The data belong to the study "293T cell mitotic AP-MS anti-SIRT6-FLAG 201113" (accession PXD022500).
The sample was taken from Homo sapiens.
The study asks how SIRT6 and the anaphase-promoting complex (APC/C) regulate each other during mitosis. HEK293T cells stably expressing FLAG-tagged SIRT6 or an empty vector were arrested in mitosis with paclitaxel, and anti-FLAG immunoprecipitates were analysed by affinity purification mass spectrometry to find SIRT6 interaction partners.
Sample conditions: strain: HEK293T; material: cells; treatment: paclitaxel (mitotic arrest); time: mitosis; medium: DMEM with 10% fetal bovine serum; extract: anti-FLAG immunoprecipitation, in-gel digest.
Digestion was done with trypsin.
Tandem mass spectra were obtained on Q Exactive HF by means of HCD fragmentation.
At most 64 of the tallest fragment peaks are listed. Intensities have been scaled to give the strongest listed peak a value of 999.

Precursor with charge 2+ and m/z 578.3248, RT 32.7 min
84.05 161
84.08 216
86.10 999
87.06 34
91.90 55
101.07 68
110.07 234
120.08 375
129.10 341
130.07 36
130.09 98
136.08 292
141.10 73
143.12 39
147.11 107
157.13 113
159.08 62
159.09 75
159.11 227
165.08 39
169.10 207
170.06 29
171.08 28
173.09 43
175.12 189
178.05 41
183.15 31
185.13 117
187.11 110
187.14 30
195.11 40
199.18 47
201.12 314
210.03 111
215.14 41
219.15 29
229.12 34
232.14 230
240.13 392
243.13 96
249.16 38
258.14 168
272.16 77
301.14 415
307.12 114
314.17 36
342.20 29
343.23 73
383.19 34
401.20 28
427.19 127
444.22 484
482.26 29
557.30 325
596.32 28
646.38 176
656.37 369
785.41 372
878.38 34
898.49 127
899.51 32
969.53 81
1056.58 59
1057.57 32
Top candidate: VSALEVLPD[+57.0215]R
Probability correct: 70%
Precursor neutral mass: 1154.635 Da
Marked peaks:
ion	m/z
immonium E-H2O	84.05
immonium L/I	86.10
internal AL-CO	157.13
internal SA	159.08
a2	159.11
b2-H2O	169.10
y1	175.12
internal AL	185.13
b2	187.11
internal EV-CO	201.12
internal LE-CO	215.14
internal EV	229.12
b3-H2O	240.13
internal LE	243.13
b3	258.14
internal SAL	272.16
internal ALE	314.17
internal LEV	342.20
internal LPD[+57.0215]	383.19
internal SALE	401.20
y3-NH3	427.19
y3	444.22
b5-H2O	482.26
y4	557.30
y5	656.37
y6	785.41
y7	898.49
y8	969.53
y9	1056.58